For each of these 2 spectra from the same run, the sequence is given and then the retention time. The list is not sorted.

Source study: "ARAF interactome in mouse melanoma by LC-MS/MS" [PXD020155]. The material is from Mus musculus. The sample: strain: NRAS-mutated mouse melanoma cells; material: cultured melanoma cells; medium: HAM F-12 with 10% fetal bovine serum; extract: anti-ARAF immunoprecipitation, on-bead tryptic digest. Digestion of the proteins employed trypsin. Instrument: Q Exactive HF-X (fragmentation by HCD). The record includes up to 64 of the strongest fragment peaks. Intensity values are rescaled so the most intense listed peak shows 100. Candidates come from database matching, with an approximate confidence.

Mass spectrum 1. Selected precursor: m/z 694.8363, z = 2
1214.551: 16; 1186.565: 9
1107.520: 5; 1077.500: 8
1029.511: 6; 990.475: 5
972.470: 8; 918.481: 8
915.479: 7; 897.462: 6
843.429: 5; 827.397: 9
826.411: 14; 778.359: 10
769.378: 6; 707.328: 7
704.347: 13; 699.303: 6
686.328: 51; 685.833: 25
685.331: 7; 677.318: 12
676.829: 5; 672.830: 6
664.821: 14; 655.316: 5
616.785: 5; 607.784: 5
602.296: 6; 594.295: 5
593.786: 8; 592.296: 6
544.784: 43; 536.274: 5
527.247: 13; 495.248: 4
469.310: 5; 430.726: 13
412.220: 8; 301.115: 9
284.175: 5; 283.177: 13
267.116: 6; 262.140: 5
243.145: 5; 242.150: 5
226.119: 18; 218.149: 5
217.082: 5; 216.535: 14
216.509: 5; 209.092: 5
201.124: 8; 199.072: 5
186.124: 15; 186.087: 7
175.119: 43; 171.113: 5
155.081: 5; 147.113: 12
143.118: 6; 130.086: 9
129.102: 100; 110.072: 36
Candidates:
* GQDVERGTFSHR, probability 99%
Interpreted peaks: 110.072 = imm(H); 175.119 = y1+; 186.087 = b2+; 301.115 = b3+; 430.726 = y7++; 495.248 = y8++; 536.274 = y9-NH3++; 544.784 = y9++; 593.786 = y10-NH3++; 602.296 = y10++; 607.784 = b11++; 685.331 = b6+; 685.833 = precursor-H2O++; 686.328 = precursor-NH3++; 704.347 = y6+; 843.429 = y7-NH3+; 972.470 = b9-H2O+; 990.475 = b9+; 1077.500 = b10+; 1186.565 = y10-NH3+; 1214.551 = b11+
Recorded at 29.9 min

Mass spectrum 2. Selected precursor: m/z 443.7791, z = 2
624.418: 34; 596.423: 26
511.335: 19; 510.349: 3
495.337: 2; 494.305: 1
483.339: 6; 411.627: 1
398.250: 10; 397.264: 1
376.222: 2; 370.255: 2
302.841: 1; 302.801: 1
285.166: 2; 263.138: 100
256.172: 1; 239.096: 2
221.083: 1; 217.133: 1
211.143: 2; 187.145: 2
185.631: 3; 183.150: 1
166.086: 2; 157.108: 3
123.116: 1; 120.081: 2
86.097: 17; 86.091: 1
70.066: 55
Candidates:
* RQILLPF, probability 95%
Interpreted peaks: 70.066 = imm(P); 86.097 = imm(L/I); 120.081 = imm(F); 166.086 = y1+; 183.150 = int(LP-CO); 211.143 = int(LP); 256.172 = b4++; 263.138 = y2+; 285.166 = b2+; 370.255 = a3+; 376.222 = y3+; 398.250 = b3+; 483.339 = a4+; 494.305 = b4-NH3+; 511.335 = b4+; 596.423 = a5+; 624.418 = b5+
Recorded at 71.6 min